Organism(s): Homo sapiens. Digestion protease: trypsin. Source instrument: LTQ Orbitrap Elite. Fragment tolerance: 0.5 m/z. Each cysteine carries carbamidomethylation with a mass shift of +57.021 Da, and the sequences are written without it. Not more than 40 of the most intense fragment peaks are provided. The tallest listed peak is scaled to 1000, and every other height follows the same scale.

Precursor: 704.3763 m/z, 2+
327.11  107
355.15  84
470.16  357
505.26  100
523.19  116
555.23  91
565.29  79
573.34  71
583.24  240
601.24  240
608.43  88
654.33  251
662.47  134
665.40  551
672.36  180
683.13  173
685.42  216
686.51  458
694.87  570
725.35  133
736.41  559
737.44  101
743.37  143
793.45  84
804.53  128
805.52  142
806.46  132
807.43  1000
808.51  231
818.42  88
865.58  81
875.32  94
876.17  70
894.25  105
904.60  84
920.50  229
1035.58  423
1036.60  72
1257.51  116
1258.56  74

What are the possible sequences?
ESGVDIAAGNMLVK(+4.03)
Confidence: 99%

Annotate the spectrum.
355.15 b4-H2O+, 470.16 b5-H2O+, 573.34 a6+, 583.24 b6-H2O+, 601.24 b6+, 608.43 y5+, 654.33 b7-H2O+, 665.40 y6+, 672.36 b7+, 694.87 parent-H2O++, 725.35 b8-H2O+, 736.41 y7+, 737.44 y7+ M+1, 743.37 b8+, 807.43 y8+, 808.51 y8+ M+1, 920.50 y9+, 1035.58 y10+, 1036.60 y10+ M+1, 1257.51 b13+, 1258.56 b13+ M+1

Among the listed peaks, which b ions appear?
b6, b7, b8 and b13.

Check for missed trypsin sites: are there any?
It has none.

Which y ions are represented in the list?
y5, y6, y7, y8, y9 and y10.